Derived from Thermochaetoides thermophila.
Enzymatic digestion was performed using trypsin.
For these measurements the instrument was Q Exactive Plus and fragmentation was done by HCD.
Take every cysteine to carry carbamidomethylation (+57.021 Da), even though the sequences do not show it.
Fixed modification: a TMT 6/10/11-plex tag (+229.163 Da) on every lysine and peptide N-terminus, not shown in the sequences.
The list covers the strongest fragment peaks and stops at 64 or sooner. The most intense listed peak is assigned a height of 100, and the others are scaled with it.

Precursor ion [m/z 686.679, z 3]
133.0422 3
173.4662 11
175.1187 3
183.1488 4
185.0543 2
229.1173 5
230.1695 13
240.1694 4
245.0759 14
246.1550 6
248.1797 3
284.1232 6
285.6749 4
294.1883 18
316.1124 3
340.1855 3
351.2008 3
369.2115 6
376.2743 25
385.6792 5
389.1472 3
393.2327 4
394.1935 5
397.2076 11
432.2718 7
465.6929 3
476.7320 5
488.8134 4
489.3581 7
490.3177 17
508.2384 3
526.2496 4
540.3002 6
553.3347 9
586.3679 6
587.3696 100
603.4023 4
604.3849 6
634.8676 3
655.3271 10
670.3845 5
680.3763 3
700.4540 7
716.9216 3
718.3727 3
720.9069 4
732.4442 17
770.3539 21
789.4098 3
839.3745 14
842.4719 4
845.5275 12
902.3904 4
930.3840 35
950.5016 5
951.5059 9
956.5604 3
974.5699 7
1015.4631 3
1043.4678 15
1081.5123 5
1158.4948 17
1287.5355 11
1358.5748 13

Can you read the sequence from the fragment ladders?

Charge 3+ and m/z 686.679 put the neutral mass of the precursor at 2057.015 Da.

y ladder from the C-terminus, baseline water + proton = 19.018:
y1 376.2743: +357.2565 = K(+229.16)
y2 490.3177: +114.0434 = N
y3 587.3696: +97.0519 = P
y4 700.4540: +113.0844 = L/I
Gap from the last y ion to MH+: 1357.57 = a gap, not read here

b series | from N-terminus | start H+ (1.007):
b1 393.2327: +392.2254 = Y with the terminal +229.16
b2 540.3002: +147.0675 = F
b3 655.3271: +115.0269 = D
b4 770.3539: +115.0268 = D
b5 930.3840: +160.0301 = C(+57.02)
b6 1043.4678: +113.0838 = L/I
b7 1158.4948: +115.0270 = D
b8 1287.5355: +129.0407 = E
b9 1358.5748: +71.0393 = A

Calculated mass 2057.018 Da; matched peptide YFDDCLDEALPNK. The masses do not tell L from I, so that choice is not read from the ladders.

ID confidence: 99%
Annotated peaks: 376.2743: y1 | 490.3177: y2 | 587.3696: y3 | 294.1883: y3++ | 700.4540: y4 | 393.2327: b1 | 540.3002: b2 | 655.3271: b3 | 770.3539: b4 | 930.3840: b5 | 1043.4678: b6 | 1158.4948: b7 | 1287.5355: b8 | 1358.5748: b9 | 285.6749: y3-NH3++ | 902.3904: a5 | 229.1173: int LD | 245.0759: int DE | 316.1124: int DEA | 389.1472: int DCL | 133.0422: immonium C(cam) | 230.1695: cleaved tag